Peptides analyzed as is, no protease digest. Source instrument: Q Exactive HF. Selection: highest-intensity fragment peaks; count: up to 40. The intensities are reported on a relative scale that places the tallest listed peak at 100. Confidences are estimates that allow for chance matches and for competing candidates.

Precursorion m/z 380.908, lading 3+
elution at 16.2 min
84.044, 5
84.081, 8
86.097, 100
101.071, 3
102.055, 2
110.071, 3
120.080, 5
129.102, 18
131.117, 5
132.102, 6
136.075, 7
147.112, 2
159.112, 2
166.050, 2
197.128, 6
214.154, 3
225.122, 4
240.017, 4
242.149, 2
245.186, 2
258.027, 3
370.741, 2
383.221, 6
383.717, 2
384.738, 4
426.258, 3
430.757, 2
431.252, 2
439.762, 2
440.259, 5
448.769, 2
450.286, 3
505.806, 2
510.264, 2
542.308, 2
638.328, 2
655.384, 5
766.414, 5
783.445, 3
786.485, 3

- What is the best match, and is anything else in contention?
  QRKELQLLI
Estimated confidence: probable
Alternative assignments: nothing close

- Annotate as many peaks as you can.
  E-18 immonium 84.04
K-17 immonium 84.08
L/I immonium 86.10
a1 101.07
E immonium 102.06
y1 132.10
internal-LQ-28 214.15
internal-LQ 242.15
y2 245.19
b6-18(2+) 383.22
b6-17(2+) 383.72
b7-18(2+) 439.76
b7-17(2+) 440.26
b7(2+) 448.77
b4 542.31
b5 655.38
b6-17 766.41
b6 783.45

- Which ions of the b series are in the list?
  b4, b5, b6 and b7.

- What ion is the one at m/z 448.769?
  The peak at m/z 448.769 belongs to b7(2+), i.e. the first 7 residues (QRKELQL), charge 2+.

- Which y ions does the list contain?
  y1 and y2.